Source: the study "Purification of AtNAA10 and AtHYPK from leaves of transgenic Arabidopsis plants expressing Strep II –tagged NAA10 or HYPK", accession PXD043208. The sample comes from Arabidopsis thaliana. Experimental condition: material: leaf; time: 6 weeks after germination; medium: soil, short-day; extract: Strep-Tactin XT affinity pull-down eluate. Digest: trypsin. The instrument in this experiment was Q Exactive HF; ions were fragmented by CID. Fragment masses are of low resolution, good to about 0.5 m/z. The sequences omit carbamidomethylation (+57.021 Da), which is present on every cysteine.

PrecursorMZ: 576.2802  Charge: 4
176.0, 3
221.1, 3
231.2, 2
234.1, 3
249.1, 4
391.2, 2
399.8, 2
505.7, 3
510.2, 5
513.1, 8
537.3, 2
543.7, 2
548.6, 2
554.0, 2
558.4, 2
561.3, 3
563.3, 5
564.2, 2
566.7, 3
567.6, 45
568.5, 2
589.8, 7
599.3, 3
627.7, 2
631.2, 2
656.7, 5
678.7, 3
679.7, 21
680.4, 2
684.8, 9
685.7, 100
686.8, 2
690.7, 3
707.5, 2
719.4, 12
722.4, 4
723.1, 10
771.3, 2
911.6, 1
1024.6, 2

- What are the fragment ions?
  234.1 y2 | 1024.6 y9 | 685.7 y19^3+ | 249.1 b2 | 537.3 b5 | 231.2 b2-18 | 221.1 a2 | 719.4 b20^3+ or y20^3+

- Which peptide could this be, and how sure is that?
  FTSSNPKSEQTAPEQHIGESK
Match confidence: 0.99